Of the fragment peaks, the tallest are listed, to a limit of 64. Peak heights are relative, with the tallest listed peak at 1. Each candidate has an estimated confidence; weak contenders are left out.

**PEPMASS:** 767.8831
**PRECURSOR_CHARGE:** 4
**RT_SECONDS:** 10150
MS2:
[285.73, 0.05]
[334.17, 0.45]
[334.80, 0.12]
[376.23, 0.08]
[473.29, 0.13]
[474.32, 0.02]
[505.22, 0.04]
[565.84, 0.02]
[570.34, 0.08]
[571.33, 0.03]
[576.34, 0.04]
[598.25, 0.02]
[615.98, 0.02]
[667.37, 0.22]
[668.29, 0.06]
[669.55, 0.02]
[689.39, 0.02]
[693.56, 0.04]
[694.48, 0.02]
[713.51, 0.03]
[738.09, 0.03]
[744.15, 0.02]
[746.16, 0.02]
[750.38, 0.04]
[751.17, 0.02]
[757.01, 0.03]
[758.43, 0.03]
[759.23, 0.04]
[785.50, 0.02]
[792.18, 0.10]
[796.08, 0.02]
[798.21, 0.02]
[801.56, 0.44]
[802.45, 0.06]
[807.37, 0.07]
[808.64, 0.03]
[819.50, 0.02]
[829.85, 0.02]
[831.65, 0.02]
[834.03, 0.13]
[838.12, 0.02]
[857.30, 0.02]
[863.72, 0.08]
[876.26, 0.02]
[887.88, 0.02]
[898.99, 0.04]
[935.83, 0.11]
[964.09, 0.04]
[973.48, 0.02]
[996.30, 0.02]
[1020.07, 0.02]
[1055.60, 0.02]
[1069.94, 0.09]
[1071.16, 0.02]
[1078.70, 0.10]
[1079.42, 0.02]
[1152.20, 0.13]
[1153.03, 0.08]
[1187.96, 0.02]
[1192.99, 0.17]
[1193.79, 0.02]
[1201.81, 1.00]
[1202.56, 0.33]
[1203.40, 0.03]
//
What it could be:
1) TYPVQEYFLEDC[Carbamidomethyl]IQMTHFVPPPK[TMT6plex], probability 90%
Elemental formula: C140[13C]4H211N30[15N]O39S2
Monoisotopic mass: 3067.5026 Da
Matched intensity: 53%
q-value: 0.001
Taxon: Homo sapiens
Precursor neutral mass: 3067.503 Da
Identified fragments: y3^2 285.73, a3 334.17, y1 376.23, y2 473.29, y2 13C 474.32, y3 570.34, y8^2 576.34, y4 667.37, y4 13C 668.29, b13^2 829.85, y21^3 935.83, b17-NH3^2 or b17-H2O^2 1069.94, b17^2 1078.70, b18^2 1152.20, b19-NH3^2 or b19-H2O^2 1192.99, b19^2 1201.81

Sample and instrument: Organism: Homo sapiens. Digest: trypsin. Instrument: Orbitrap Fusion, CID. MS2 resolution: low (0.5 m/z tolerance).